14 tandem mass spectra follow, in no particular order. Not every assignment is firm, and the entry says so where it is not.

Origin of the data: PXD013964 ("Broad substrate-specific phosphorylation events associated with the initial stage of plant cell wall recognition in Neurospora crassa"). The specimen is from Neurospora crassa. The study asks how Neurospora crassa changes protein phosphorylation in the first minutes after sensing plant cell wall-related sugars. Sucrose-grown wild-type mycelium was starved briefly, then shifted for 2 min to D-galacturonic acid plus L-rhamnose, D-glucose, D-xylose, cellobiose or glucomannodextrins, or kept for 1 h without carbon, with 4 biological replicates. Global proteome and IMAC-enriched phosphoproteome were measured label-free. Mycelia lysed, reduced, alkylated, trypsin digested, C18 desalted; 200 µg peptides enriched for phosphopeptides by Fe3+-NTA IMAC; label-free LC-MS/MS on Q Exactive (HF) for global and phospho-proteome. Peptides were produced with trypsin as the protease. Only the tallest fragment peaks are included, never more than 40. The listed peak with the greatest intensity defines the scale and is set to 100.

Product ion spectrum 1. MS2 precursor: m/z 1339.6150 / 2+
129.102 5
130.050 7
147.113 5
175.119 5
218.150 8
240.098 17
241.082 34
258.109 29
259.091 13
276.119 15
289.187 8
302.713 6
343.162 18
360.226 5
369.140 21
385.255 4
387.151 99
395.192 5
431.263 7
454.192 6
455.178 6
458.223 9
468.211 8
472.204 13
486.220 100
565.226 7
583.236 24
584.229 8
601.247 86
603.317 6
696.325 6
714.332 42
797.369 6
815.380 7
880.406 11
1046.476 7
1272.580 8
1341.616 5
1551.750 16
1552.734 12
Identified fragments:
- 147.11: y1
- 218.15: y2
- 289.19: y3
- 360.23: y4
- 431.26: y5
- 1272.58: y14
- 130.05: b1
- 259.09: b2
- 387.15: b3
- 486.22: b4
- 601.25: b5
- 714.33: b6
- 815.38: b7
- 129.10: y1-H2O
- 1341.62: y15-H3PO4
- 1551.75: y17-H3PO4
- 241.08: b2-H2O
- 369.14: b3-H2O
- 468.21: b4-H2O
- 583.24: b5-H2O
- 696.33: b6-H2O
- 797.37: b7-H2O
- 458.22: a4
- 240.10: int(EQ-H2O)
- 258.11: int(EQ)
- 343.16: int(QVD)
- 472.20: int(EQVD)
Rank 1: (+42.01)-SEQVDLTTIPIS(+79.97)PEGGNTNGDAAAAK
Est. probability: 95%
Alternative assignments: none
Modified residues: acetylation on the N-terminus and phosphorylation on S12 | Share of listed intensity explained: 86% | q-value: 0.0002 | Protein's organism: Neurospora crassa | Precursor neutral mass: 2677.215 Da

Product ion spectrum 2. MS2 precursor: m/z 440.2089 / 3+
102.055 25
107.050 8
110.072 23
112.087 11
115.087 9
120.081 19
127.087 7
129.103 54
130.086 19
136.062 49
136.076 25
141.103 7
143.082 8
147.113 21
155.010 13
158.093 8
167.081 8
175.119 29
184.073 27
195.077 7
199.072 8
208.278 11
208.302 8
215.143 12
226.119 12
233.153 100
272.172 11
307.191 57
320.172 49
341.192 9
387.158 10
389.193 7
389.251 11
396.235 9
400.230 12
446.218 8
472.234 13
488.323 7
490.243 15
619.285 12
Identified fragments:
- 147.11: y1
- 389.25: y3
- 488.32: y4
- 320.17: b2
- 129.10: y1-H2O
- 130.09: y1-NH3
- 389.19: b3-H3PO4
- 490.24: b4-H3PO4
- 619.29: b5-H3PO4
- 102.06: E immonium
- 112.09: R-NH3 immonium
- 136.08: Y immonium
Rank 1: RYS(+79.97)TENVNKK
Est. probability: 65%
Alternative assignments: RYST(+79.97)ENVNKK (35%)
Protein's organism: Neurospora crassa | Precursor neutral mass: 1317.605 Da

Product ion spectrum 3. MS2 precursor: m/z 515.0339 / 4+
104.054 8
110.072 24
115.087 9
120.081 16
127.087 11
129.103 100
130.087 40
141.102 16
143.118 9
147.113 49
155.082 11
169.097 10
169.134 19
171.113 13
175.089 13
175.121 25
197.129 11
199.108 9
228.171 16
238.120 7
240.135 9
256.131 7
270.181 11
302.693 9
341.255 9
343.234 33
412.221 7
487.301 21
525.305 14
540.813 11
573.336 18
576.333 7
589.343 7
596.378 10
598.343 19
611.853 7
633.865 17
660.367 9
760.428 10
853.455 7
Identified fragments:
- 147.11: y1
- 343.23: y3
- 228.17: b2
- 341.26: b3
- 270.18: b5++
- 596.38: b6
- 129.10: y1-H2O
- 130.09: y1-NH3
- 598.34: y12-H3PO4++
- 633.87: y13-H3PO4++
- 238.12: int(PTG-H2O)
- 240.14: int(PAA)
- 256.13: int(PTG)
Rank 1: VKIPTGPAATSRPVS(+79.97)TAPVK
Est. probability: 35%
Alternative assignments: VKIPTGPAATSRPVST(+79.97)APVK (20%); VKIPTGPAATS(+79.97)RPVSTAPVK (15%); VKIPTGPAAT(+79.97)SRPVSTAPVK (10%)
Protein's organism: Neurospora crassa | Precursor neutral mass: 2056.106 Da

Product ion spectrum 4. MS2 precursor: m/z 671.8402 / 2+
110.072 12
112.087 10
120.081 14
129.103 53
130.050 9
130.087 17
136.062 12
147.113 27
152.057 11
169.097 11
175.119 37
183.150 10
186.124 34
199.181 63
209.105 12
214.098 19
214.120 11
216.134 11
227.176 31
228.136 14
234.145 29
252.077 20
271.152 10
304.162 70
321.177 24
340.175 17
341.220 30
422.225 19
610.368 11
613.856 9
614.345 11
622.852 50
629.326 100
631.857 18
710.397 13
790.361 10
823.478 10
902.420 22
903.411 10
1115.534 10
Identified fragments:
- 147.11: y1
- 234.15: y2
- 321.18: y3
- 422.23: y4
- 271.15: b2
- 129.10: y1-H2O
- 130.09: y1-NH3
- 216.13: y2-H2O
- 340.18: b3-H3PO4
- 710.40: b7-H3PO4
- 790.36: b7-H2O
- 823.48: b8-H3PO4
- 622.85: prec-H3PO4++
- 112.09: R-NH3 immonium
Rank 1: RNS(+79.97)GISLLTSSK
Est. probability: 85%
Alternative assignments: RNSGIS(+79.97)LLTSSK (10%)
Modified residues: phosphorylation on S3 | Share of listed intensity explained: 33% | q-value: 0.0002 | Protein's organism: Neurospora crassa | Precursor neutral mass: 1341.666 Da

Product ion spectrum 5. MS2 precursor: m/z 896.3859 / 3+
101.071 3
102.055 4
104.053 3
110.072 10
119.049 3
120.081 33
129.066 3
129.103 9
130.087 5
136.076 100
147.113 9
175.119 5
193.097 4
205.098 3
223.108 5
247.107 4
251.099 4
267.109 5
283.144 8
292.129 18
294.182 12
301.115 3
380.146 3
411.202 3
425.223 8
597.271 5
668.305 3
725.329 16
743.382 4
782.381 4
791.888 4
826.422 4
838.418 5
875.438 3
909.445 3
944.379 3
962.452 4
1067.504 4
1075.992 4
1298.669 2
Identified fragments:
- 147.11: y1
- 294.18: y2
- 425.22: y3
- 597.27: y5
- 668.31: y6
- 725.33: y7
- 838.42: y8
- 909.45: y9
- 129.07: b2
- 292.13: b3
- 129.10: y1-H2O
- 130.09: y1-NH3
- 411.20: y8-NH3++
- 782.38: y16-H3PO4++
- 1075.99: y22-H3PO4++
- 101.07: a2
- 205.10: int(FG)
- 301.12: int(GAGD)
- 102.06: E immonium
- 104.05: M immonium
- 120.08: F immonium
- 136.08: Y immonium
Rank 1: AGYFGSNDVDARS(+79.97)EAGTAIGAGDMFK
Est. probability: 80%
Alternative assignments: AGYFGSNDVDARSEAGT(+79.97)AIGAGDMFK (10%); AGYFGS(+79.97)NDVDARSEAGTAIGAGDMFK (5%)
Protein's organism: Neurospora crassa | Precursor neutral mass: 2686.136 Da

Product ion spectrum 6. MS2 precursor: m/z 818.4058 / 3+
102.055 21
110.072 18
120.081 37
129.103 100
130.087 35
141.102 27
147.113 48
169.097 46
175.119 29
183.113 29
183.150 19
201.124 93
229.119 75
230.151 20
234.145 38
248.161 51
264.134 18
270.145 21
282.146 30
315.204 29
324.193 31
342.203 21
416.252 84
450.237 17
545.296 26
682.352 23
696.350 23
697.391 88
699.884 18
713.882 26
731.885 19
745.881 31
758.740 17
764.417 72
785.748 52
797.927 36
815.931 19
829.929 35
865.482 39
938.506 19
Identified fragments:
- 147.11: y1
- 248.16: y2
- 416.25: y4
- 697.39: y7
- 865.48: y9
- 129.10: y1-H2O
- 130.09: y1-NH3
- 230.15: y2-H2O
- 696.35: b14-H3PO4++
- 745.88: b15-H3PO4++
- 829.93: b17-H3PO4++
- 785.75: prec-H3PO4+++
- 264.13: int(PPS-H2O)
- 270.15: int(PAT)
- 282.15: int(PPS)
- 450.24: int(PAPPS)
- 102.06: E immonium
Rank 1: AGSRERPS(+79.97)PPAGM(+15.99)VVPAPPSPATK
Est. probability: 80%
Alternative assignments: AGS(+79.97)RERPSPPAGM(+15.99)VVPAPPSPATK (10%)
Protein's organism: Neurospora crassa | Precursor neutral mass: 2452.196 Da

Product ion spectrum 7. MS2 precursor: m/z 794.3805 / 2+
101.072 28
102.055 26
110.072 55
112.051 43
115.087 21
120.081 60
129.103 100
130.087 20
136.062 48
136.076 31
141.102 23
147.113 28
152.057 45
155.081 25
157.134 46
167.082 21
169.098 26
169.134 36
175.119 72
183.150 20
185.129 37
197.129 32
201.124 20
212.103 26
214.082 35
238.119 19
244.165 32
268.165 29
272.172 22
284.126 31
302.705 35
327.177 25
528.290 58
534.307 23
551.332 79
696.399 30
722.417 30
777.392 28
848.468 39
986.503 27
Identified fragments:
- 175.12: y1
- 848.47: y8
- 185.13: b2
- 157.13: a2
- 102.06: E immonium
- 120.08: F immonium
Rank 1: IAET(+79.97)ASSPAAFISSR
Est. probability: 35%
Alternative assignments: IAETASS(+79.97)PAAFISSR (10%); IAETAS(+79.97)SPAAFISSR (10%); HSPS(+79.97)TASLDQPLVR (5%)
Precursor neutral mass: 1586.746 Da

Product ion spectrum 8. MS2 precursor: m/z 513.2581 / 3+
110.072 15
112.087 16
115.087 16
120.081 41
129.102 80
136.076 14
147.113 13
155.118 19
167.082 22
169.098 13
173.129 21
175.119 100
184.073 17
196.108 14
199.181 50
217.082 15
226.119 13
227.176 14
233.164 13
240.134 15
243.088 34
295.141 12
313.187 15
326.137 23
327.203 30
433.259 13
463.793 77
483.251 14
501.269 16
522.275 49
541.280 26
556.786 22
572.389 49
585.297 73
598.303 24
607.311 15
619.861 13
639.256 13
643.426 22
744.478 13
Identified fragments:
- 175.12: y1
- 522.28: y9++
- 227.18: b2
- 556.79: y10-H3PO4++
- 607.31: y11-H3PO4++
- 199.18: a2
- 112.09: R-NH3 immonium
Rank 1: ILTS(+79.97)PQVMEAGRR
Est. probability: 90%
Alternative assignments: none
Modified residues: phosphorylation on S4 | Share of listed intensity explained: 25% | Protein's organism: Neurospora crassa | Precursor neutral mass: 1536.752 Da

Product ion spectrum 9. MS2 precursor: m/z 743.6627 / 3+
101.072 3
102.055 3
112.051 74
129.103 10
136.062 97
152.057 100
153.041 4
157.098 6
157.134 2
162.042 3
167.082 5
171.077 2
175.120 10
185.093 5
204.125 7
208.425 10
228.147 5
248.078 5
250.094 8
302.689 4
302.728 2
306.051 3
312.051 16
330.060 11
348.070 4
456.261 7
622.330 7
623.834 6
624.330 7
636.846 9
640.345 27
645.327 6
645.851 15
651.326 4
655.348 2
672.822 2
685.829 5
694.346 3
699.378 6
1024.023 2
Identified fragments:
- 175.12: y1
- 456.26: y4
- 640.35: y6
- 228.15: b2
- 622.33: y6-H2O
- 624.33: b6-H2O
- 101.07: Q immonium
Rank 1: RATQQGS(+79.97)PTSTS(+79.97)GAVPSPPSR
Est. probability: 15%
Alternative assignments: RATQQGS(+79.97)PTST(+79.97)SGAVPSPPSR (10%); RAT(+79.97)QQGS(+79.97)PTSTSGAVPSPPSR (5%); RATQQGS(+79.97)PTS(+79.97)TSGAVPSPPSR (5%)
Precursor neutral mass: 2227.966 Da

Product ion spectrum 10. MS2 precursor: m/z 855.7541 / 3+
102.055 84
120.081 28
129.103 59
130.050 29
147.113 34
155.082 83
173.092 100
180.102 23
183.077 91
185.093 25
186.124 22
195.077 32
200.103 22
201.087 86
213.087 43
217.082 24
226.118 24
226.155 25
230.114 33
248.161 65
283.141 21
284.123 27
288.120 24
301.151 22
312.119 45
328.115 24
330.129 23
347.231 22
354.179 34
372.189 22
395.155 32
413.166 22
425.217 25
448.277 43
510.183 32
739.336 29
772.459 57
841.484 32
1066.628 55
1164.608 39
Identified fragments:
- 147.11: y1
- 248.16: y2
- 347.23: y3
- 448.28: y4
- 772.46: y7
- 1164.61: y10
- 201.09: b2
- 330.13: b3
- 129.10: y1-H2O
- 841.48: y8-H3PO4
- 1066.63: y10-H3PO4
- 183.08: b2-H2O
- 312.12: b3-H2O
- 413.17: b4-H2O
- 102.06: a1
- 173.09: a2
- 200.10: int(AGA)
- 217.08: int(TD)
- 226.16: int(PK)
- 230.11: int(TQ)
- 283.14: int(ATQ-H2O)
- 288.12: int(TDA)
- 301.15: int(ATQ)
- 372.19: int(AATQ)
Rank 1: EAETDATAGAAATQIPKS(+79.97)PNITVTK
Est. probability: 90%
Alternative assignments: none
Modified residues: phosphorylation on S18 | Share of listed intensity explained: 67% | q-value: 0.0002 | Protein's organism: Neurospora crassa | Precursor neutral mass: 2564.240 Da

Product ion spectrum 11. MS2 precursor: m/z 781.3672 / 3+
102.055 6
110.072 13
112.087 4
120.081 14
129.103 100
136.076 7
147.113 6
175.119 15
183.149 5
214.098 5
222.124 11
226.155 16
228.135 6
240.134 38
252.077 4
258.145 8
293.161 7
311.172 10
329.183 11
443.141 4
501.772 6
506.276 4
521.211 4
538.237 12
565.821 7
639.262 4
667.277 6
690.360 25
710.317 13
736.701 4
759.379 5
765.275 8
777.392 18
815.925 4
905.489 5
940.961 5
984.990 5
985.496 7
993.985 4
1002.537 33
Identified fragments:
- 175.12: y1
- 506.28: y4
- 690.36: y6
- 777.39: y7
- 905.49: y8
- 1002.54: y9
- 501.77: y9++
- 565.82: y10++
- 815.93: y14++
- 258.15: b2
- 329.18: b3
- 759.38: y7-H2O
- 993.99: y18-H3PO4++
- 240.13: b2-H2O
- 311.17: b3-H2O
- 710.32: b12-H2O++
- 102.06: a1
- 226.16: int(KP)
- 112.09: R-NH3 immonium
- 120.08: F immonium
Rank 1: EKATS(+79.97)DEEIEKPKSPSPFSR
Est. probability: 65%
Alternative assignments: EKAT(+79.97)SDEEIEKPKSPSPFSR (35%)
Protein's organism: Neurospora crassa | Precursor neutral mass: 2341.080 Da

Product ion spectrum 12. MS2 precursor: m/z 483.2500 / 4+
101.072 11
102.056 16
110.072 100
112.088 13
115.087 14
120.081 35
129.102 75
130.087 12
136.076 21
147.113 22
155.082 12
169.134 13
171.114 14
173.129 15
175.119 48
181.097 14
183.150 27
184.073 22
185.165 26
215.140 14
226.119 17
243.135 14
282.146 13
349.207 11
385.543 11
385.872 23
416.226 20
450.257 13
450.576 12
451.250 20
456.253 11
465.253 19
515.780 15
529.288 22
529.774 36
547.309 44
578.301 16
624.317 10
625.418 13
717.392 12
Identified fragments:
- 147.11: y1
- 349.21: y3
- 450.26: y4
- 547.31: y5
- 129.10: y1-H2O
- 130.09: y1-NH3
- 120.08: b2-H2O++
- 101.07: a1
- 102.06: E immonium
- 110.07: H immonium
- 112.09: R-NH3 immonium
Rank 1: QKLDRVS(+79.97)HEPIPTTTK
Est. probability: 90%
Alternative assignments: none
Modified residues: phosphorylation on S7 | Share of listed intensity explained: 40% | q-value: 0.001 | Protein's organism: Neurospora crassa | Precursor neutral mass: 1928.971 Da

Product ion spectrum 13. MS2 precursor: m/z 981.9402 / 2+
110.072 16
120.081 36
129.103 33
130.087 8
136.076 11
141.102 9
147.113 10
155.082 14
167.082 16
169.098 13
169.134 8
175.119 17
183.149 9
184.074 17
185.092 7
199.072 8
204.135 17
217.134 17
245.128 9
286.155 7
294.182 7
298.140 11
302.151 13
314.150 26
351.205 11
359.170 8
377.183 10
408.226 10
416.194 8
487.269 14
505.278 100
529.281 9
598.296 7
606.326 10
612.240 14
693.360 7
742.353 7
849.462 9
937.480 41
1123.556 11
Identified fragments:
- 147.11: y1
- 204.14: y2
- 351.21: y3
- 408.23: y4
- 505.28: y5
- 606.33: y6
- 693.36: y7
- 937.48: y9
- 1123.56: y10
- 129.10: y1-H2O
- 130.09: y1-NH3
- 742.35: b8-H3PO4
- 155.08: int(PG)
- 217.13: int(PF-CO)
- 245.13: int(PF)
- 302.15: int(PFG)
- 359.17: int(PGFG)
- 416.19: int(PFGN)
- 529.28: int(PFGNL)
- 120.08: F immonium
Rank 1: SGS(+79.97)PFGNLWPFSTPGFGK
Est. probability: 85%
Alternative assignments: S(+79.97)GSPFGNLWPFSTPGFGK (15%)
Modified residues: phosphorylation on S3 | Share of listed intensity explained: 61% | Protein's organism: Neurospora crassa | Precursor neutral mass: 1961.866 Da

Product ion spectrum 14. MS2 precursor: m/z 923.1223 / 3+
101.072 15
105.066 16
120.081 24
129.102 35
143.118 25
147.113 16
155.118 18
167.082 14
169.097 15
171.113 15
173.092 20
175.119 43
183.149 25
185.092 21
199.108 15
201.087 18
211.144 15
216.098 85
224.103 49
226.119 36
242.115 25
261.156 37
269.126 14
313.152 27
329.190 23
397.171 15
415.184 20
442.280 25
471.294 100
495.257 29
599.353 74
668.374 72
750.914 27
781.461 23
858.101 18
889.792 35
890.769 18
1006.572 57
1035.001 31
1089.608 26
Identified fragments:
- 175.12: y1
- 329.19: y3
- 442.28: y4
- 668.37: y6
- 781.46: y7
- 1006.57: y9
- 216.10: b2
- 1089.61: y10-H3PO4
- 750.91: y15-H3PO4++
- 224.10: int(PSG-H2O)
- 242.12: int(PSG)
- 313.15: int(PSGA)
- 415.18: int(TPSE)
- 101.07: Q immonium
Rank 1: SQIDTPSETPLPSGAVT(+79.97)PQLPELGPR
Est. probability: 90%
Alternative assignments: none
Modified residues: phosphorylation on T17 | Share of listed intensity explained: 43% | Protein's organism: Neurospora crassa | Precursor neutral mass: 2766.345 Da